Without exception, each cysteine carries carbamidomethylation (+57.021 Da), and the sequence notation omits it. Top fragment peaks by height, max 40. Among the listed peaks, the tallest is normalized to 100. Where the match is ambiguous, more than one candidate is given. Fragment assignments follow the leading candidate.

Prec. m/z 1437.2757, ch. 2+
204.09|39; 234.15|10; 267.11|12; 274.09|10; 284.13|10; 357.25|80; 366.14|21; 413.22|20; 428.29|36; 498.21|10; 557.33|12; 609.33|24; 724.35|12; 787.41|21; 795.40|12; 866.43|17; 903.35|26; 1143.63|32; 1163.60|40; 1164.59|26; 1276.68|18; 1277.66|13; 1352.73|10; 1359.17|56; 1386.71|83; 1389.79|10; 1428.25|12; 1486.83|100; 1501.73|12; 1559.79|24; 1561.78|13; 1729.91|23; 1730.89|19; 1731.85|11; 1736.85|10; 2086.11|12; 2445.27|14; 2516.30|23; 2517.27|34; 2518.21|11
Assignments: 357.25: y3 +PLK | 428.29: y4 +A | 557.33: y5 +E | 787.41: y7 +TE | 1143.63: y11 | 1386.71: y14 +GAD | 1730.89: b17 | 2517.27: b25 | 1428.25: prec-H2O 2+
Candidate peptides:
- SVLGQLGITK(+43.01)VFSNGADLSGVTEEAPLK | 0.20
- (+43.01)-SVLGQLGITKVFSNGADLSGVTEEAPLK | 0.10
Precursor neutral mass: 2872.537 Da

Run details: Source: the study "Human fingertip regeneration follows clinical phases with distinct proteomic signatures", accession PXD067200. Source species: Homo sapiens. Protein digestion was performed with trypsin. The measurements were made on Q Exactive HF.